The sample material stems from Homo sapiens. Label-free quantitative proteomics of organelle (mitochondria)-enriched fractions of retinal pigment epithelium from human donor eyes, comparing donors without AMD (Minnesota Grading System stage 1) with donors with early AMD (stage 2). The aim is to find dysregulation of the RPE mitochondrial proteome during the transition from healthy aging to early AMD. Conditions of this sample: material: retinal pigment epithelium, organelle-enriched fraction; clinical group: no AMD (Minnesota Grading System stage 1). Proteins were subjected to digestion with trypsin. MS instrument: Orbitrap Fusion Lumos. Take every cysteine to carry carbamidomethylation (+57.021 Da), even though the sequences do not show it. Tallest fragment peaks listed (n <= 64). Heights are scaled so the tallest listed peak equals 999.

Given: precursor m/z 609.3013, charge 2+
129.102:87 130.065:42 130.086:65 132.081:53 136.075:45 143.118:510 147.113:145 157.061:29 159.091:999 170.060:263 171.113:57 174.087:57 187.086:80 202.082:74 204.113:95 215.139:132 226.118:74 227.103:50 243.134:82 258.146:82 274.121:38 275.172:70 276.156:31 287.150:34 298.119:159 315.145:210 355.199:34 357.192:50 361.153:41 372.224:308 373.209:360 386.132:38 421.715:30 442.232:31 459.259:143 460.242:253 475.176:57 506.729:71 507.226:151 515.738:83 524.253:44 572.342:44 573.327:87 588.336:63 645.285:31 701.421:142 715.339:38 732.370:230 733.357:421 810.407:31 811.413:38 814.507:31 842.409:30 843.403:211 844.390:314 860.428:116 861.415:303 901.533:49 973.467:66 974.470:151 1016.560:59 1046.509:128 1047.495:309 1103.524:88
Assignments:
147.113 → y1
276.156 → y2
373.209 → y3
460.242 → y4
573.327 → y5
733.357 → y6
861.415 → y7
1047.495 → y8
524.253 → y8++
171.113 → b2
357.192 → b3
645.285 → b5
129.102 → y1-H2O
130.086 → y1-NH3
258.146 → y2-H2O
355.199 → y3-H2O
442.232 → y4-H2O
715.339 → y6-H2O
843.403 → y7-H2O
844.390 → y7-NH3
515.738 → y8-NH3++
143.118 → a2
227.103 → int(PQ(deam))
274.121 → int(CL)
287.150 → int(WQ-CO)
315.145 → int(WQ)
361.153 → int(CLS)
475.176 → int(WQC)
159.091 → W immonium
Hits:
#1 GIWQCLSPQ(deam)K	probable, 95%
Matched intensity: 60% | Cleavages seen: 8 of 9 | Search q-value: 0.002 | Source protein: RPE-retinal G protein-coupled receptor (RGR, P47804) | Protein's organism: Homo sapiens | Neutral mass: 1216.588 Da | Residues whose order the peaks leave open: G1-I2